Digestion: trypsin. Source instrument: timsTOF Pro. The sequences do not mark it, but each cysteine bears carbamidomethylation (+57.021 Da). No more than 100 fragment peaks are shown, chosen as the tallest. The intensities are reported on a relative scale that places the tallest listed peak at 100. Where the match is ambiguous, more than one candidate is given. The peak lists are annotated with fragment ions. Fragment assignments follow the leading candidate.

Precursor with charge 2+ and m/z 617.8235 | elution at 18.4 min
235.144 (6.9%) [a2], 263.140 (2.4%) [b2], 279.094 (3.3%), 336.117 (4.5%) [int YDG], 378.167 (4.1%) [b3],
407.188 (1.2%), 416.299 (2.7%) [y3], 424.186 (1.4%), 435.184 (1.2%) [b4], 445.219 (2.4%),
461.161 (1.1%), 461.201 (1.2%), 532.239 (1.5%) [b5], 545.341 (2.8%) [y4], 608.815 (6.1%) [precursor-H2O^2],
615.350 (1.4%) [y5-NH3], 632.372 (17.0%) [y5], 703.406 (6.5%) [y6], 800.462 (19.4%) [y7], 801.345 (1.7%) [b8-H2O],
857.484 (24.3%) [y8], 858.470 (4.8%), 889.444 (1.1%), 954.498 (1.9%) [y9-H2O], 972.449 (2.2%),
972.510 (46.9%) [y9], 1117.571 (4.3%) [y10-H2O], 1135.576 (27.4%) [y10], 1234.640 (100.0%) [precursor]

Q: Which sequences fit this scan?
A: VYDGPASELKR
Est. probability: 0.99